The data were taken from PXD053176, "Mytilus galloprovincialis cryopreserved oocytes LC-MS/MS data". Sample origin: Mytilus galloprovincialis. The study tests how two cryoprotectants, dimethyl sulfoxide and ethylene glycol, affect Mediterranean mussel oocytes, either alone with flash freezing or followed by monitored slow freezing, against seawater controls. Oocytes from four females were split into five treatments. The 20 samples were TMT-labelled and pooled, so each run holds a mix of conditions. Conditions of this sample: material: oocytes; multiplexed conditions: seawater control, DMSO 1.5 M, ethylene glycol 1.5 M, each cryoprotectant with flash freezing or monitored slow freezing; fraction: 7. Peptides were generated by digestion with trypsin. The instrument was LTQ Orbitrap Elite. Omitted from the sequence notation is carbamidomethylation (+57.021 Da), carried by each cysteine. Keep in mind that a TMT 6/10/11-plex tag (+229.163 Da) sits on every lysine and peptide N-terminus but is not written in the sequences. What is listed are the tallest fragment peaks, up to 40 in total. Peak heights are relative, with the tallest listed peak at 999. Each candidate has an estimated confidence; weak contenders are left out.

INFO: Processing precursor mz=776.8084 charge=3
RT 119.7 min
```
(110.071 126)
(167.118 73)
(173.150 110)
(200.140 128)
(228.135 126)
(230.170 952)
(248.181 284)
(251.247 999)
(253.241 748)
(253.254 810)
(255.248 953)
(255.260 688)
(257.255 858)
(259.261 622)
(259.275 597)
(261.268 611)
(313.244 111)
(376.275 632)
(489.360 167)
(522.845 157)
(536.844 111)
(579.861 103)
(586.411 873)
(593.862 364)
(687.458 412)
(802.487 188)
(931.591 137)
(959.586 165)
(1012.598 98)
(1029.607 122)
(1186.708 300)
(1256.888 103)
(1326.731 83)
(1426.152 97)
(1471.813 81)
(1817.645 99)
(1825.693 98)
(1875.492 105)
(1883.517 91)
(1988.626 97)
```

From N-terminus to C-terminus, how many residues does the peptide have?
15 residues.

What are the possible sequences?
1) KTPSSININLDTPIK (confidence 0.99)

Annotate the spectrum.
230.170 is whole tag, 376.275 is y1, 489.360 is y2, 536.844 is b6(2+), 586.411 is y3, 593.862 is b7(2+), 687.458 is y4, 802.487 is y5, 931.591 is a5, 959.586 is b5, 1012.598 is y7-NH3, 1029.607 is y7, 1186.708 is b7

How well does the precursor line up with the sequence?
That is an error of 0.0 ppm, since the calculated m/z is 776.8084.

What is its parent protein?
VWFD domain-containing protein (MGAL_10B092382A, A0A8B6HNF8), residues 1709 to 1723; it is shared, with other genes numbering 1.

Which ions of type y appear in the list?
y1, y2, y3, y4, y5 and y7.